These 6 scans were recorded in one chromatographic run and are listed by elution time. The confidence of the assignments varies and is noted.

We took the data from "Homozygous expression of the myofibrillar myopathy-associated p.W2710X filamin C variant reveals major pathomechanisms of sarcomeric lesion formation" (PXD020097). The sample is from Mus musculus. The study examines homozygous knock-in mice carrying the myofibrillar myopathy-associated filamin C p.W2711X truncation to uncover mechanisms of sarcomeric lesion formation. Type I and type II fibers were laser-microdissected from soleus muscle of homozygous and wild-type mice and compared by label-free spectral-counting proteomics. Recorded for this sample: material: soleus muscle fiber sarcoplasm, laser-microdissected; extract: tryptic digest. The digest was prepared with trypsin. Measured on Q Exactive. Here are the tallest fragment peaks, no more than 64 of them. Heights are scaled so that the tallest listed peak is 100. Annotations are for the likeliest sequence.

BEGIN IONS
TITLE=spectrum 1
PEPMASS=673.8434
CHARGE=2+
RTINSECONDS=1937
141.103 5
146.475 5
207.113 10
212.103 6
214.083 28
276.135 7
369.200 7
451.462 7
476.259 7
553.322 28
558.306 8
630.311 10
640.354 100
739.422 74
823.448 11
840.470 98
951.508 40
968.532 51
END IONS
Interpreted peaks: y2 369.200; y4 553.322; y5 640.354; y6 739.422; y7 840.470; y8 968.532; y9++ 558.306; y7-NH3 823.448; y8-NH3 951.508; y8-NH3++ 476.259; b3-H2O 214.083; int FQ 276.135
Possible sequences: {"GSSFQTVSALH[Carbamidomethyl]R": "medium, 75%"}

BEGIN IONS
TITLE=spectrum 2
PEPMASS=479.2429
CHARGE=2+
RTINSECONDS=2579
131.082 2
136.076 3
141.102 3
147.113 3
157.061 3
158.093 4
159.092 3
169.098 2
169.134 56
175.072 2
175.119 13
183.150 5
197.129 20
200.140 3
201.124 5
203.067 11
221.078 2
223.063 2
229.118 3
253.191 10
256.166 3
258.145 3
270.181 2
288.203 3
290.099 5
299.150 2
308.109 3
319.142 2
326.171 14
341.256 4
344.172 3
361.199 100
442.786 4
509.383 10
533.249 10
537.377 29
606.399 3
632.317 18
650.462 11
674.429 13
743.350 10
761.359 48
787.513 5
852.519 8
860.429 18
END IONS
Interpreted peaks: y1 175.119; y2 361.199; y4 533.249; y5 632.317; y6 761.359; y7 860.429; b2 197.129; b3 326.171; y1-NH3 158.093; y2-NH3 344.172; y6-H2O 743.350; a2 169.134; int VE-CO 201.124; int VE 229.118; imm. W 159.092
Possible sequences: {"PVEVGDWR": "high, 99%"}
Modified residues: none
Monoisotopic mass: 956.4716 Da
Precursor error: -0.3 ppm
Organism: Mus musculus

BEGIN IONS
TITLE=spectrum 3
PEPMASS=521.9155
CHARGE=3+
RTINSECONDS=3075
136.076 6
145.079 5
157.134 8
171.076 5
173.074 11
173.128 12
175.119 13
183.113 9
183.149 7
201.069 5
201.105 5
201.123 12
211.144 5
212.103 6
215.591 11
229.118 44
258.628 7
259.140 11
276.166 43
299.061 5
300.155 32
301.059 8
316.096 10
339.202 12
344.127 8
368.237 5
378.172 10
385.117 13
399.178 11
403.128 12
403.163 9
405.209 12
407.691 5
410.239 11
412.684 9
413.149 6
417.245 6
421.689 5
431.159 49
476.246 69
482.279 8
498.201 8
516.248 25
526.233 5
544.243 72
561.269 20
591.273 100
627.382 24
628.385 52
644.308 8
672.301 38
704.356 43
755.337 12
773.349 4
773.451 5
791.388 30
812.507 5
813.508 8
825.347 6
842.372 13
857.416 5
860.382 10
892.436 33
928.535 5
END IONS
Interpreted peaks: y1 175.119; y2 276.166; y3 405.209; y4 476.246; y5 591.273; y6 704.356; y7 791.388; y8 892.436; b3 344.127; b4 431.159; b5 544.243; b6 672.301; b7 773.349; b8 860.382; y2-NH3 259.140; b2-CH4SO 183.113; b4-H2O 413.149; b5-H2O 526.233; b7-H2O 755.337; b8-H2O 842.372; a4 403.163; a5 516.248; a6 644.308; int SL-CO 173.128; int SL 201.123; int LD 229.118; int LDA 300.155
Possible sequences: {"M[Oxidation]VD[Dehydrated]SLQTSLDAETR": "medium, 80%", "M[Oxidation]VDS[Dehydrated]LQTSLDAETR": "very low, 5%"}
Same sequence; the site is what is uncertain.

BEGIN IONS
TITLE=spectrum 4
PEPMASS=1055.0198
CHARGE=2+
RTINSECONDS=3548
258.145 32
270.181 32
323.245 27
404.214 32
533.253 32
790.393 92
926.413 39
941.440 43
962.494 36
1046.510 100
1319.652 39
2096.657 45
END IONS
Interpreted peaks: y3 404.214; y4 533.253; y7 790.393; y16++ 941.440; b8 962.494; b11 1319.652; y2-H2O 258.145; b3-H2O 323.245; p-NH3++ 1046.510
Possible sequences: {"VKLEQQVDDLEGSLEQEK plus a sodium ion in place of a proton (+21.982 Da), site not determined": "low, 40%"}

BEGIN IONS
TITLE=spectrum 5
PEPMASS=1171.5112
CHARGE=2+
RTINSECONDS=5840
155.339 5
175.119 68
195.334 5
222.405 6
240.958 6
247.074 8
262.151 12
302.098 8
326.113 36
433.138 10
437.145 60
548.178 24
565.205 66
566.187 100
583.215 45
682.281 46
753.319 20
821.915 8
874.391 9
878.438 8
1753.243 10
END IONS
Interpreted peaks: y1 175.119; y2 326.113; y4 583.215; y5 682.281; y6 753.319; b2 247.074; b4 433.138; b8 874.391; y3-H2O 437.145; y4-H2O 565.205; y4-NH3 566.187; int DAD 302.098
Possible sequences: {"MDADLSQLQTEVEEAVQEC[Trioxidation]R": "low, 40%"}

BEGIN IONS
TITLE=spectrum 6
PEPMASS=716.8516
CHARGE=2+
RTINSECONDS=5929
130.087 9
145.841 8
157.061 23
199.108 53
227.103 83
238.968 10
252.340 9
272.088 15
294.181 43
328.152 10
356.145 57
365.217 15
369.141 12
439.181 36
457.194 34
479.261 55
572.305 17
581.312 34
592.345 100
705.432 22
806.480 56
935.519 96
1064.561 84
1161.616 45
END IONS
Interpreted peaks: y2 294.181; y3 365.217; y4 479.261; y5 592.345; y6 705.432; y7 806.480; y8 935.519; y9 1064.561; y10 1161.616; y10++ 581.312; b2 157.061; b3 272.088; b4 369.141; y1-NH3 130.087; y10-H2O++ 572.305; int PE-CO 199.108; int PE 227.103; int PEE 356.145; int PEET 457.194
Possible sequences: {"[Formyl]-GADPEETILNAFK": "fairly high, 85%"}
Modified residues: formylation on the N-terminus
Monoisotopic mass: 1431.6882 Da
Precursor error: +0.3 ppm
Organism: Mus musculus